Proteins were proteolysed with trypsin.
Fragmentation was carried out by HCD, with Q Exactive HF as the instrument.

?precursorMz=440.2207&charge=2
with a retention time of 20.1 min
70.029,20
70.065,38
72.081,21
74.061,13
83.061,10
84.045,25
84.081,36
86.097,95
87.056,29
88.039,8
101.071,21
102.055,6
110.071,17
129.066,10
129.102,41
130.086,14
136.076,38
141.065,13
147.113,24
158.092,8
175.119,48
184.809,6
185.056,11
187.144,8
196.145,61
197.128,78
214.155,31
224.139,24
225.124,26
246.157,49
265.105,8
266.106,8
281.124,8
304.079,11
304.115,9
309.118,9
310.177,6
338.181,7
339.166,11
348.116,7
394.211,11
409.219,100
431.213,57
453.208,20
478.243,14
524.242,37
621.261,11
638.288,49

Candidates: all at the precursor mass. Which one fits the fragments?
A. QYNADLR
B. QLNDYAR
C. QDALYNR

It is B, QLNDYAR. Number of matched b and y ions: 1 for A, 5 for B and 1 for C.

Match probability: 99%
Fragment matches:
ion	m/z
y1 +R	175.119
y2 +A	246.157
y3 +Y	409.219
y4 +D	524.242
y5 +N	638.288
y1-NH3	158.092
y5-NH3	621.261
b2-H2O	224.139
b2-NH3	225.124
b3-H2O	338.181
b3-NH3	339.166
b4-H2O	453.208
a1	101.071
a2	214.155
parent-H2O²⁺	431.213
immonium Q-NH3	84.045
immonium L/I	86.097
immonium N	87.056
immonium D	88.039
immonium Y	136.076